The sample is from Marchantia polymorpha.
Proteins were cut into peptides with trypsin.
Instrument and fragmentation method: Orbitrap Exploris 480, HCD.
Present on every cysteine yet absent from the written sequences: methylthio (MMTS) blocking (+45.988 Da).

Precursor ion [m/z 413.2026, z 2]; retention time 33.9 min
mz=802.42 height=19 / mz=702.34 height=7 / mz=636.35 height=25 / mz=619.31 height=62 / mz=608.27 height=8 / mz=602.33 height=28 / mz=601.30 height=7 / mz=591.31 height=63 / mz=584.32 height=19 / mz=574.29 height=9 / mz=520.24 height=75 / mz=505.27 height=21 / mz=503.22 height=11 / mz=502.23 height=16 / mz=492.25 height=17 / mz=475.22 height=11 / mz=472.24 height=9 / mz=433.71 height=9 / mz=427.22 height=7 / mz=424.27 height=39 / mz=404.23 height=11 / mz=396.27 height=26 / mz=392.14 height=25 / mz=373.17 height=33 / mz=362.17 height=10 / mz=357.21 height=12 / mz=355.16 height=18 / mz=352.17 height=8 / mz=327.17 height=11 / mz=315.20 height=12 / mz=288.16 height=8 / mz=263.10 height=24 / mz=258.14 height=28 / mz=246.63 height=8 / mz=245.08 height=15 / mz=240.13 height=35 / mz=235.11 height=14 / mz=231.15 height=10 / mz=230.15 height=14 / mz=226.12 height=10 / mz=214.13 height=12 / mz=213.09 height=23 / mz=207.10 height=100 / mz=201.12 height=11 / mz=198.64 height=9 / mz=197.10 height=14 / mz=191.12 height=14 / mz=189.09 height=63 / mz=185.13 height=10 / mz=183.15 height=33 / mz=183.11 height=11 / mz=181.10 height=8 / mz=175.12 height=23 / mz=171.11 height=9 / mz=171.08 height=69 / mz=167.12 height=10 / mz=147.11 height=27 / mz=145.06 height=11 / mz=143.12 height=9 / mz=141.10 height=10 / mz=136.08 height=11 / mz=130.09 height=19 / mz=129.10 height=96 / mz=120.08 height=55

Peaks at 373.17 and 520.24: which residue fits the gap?
They sit 147.07 apart, and that matches phenylalanine (F) (residue mass 147.07).

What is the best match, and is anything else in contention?
KEDFVTS
How sure: 0.90

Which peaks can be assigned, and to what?
F immonium: 120.08
y2-H2O: 189.09
y2: 207.10
a2: 230.15
b2-H2O: 240.13
b2: 258.14
y3-H2O: 288.16
b6-NH3++: 352.17
b3-H2O: 355.16
DFV internal: 362.17
b3: 373.17
EDF internal: 392.14
a4: 492.25
b4-H2O: 502.23
b4-NH3: 503.22
b4: 520.24
a5: 591.31
b5-H2O: 601.30
b5: 619.31
b6-H2O: 702.34

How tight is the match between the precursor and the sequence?
Taking 413.2031 as the calculated m/z, the error equals -1.2 ppm.

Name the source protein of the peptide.
Pyruvate dehydrogenase E1 component subunit alpha (AXG93_1052s1020, A0A176VU04), residues 139 to 145.

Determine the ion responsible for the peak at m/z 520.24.
At m/z 520.24: b4, corresponding to the first 4 residues (KEDF), charge 1+.